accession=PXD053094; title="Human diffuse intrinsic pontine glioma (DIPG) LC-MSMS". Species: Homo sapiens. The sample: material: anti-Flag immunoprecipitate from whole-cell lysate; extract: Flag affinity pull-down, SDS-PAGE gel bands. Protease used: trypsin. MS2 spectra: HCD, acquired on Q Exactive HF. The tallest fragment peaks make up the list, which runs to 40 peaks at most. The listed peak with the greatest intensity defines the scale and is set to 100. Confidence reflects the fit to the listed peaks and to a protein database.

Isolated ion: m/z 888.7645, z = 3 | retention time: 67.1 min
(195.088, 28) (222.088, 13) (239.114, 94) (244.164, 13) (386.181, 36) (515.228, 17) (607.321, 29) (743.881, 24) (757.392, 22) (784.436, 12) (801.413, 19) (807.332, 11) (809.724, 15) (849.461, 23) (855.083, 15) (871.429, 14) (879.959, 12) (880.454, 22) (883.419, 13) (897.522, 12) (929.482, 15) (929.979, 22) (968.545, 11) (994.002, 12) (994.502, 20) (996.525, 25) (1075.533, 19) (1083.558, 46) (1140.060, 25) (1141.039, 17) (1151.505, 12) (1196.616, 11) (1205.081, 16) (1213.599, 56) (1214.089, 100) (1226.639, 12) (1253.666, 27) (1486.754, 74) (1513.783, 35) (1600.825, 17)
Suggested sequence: THFEYEKESPYGLSFNKGEVFR
ID confidence: 99%
Formula: C123H174N30O37 | Calculated mass: 2663.2656 Da | Error: +2.3 ppm | Matched intensity: 58% | Bonds covered: 13 of 21 | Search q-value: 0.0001 | Source protein: Tight junction protein 1 (TJP1, Q07157) | Position in protein: 523-544 | Stretches of unproven order: K7-E8, P10-Y11, G12-L13, N16-K17, G18-R22
Explained peaks:
239.114 b2
1213.599 y20(2+)
1083.558 y9
386.181 b3
1513.783 y13
607.321 y5
1253.666 y11
1140.060 y19(2+)
996.525 y8
849.461 y7
757.392 y13(2+)
929.979 y16(2+) iso1
994.502 y17(2+) iso1
1075.533 y18(2+)
515.228 b4
1600.825 y14
1205.081 y20-NH3(2+)
929.482 y16(2+)
855.083 y21(3+)
1151.505 b9
994.002 y17(2+)
807.332 b6